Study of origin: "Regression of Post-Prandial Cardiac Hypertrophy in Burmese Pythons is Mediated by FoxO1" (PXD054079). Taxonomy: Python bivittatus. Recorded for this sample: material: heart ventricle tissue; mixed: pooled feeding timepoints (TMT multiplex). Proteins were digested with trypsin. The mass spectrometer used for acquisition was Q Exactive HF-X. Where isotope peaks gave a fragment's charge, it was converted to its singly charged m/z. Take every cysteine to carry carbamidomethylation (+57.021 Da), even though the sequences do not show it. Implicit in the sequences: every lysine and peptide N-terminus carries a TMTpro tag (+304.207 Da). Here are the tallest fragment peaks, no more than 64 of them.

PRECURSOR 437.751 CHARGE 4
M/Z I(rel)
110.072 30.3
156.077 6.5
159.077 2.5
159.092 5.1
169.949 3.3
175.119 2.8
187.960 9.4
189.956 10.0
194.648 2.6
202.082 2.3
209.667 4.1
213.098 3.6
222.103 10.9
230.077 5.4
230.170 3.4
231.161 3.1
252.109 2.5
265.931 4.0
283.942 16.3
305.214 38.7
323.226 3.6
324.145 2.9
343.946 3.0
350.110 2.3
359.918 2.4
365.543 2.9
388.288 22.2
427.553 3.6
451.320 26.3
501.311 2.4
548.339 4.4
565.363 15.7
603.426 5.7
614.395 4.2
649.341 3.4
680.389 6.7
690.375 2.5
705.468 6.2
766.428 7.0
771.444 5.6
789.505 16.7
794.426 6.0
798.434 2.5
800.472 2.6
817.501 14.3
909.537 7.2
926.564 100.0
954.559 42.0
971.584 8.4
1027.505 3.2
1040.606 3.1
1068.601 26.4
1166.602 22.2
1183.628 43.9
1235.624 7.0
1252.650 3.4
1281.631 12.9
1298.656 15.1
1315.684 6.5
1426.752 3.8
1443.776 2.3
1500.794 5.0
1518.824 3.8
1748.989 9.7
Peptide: RGIWHNDNK - almost certain, 99%
Mods: only the fixed ones; Molecular formula: C65[13C]14H124N20[15N]4O20; Intensity explained: 63%; Backbone bonds with an ion: 6 of 8; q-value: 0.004; Protein match: Creatine kinase M-type (CKM, A0A9F2QYM1); Residues: 215-223; Species: Python bivittatus; Observed mass: 1746.975 Da
What each peak is: y1 = 451.320 | y2 = 565.363 | y3 = 680.389 | y4 = 794.426 | b1^2 = 231.161 | b4 = 817.501 | b5 = 954.559 | b6 = 1068.601 | b7 = 1183.628 | b8^2 = 649.341 | y2-NH3 = 548.339 | b2-NH3 = 501.311 | b3-NH3 = 614.395 | b4-NH3 = 800.472 | b7-NH3 = 1166.602 | a3 = 603.426 | a4 = 789.505 | a5 = 926.564 | a6 = 1040.606 | immonium H = 110.072 | immonium W = 159.092 | whole tag = 305.214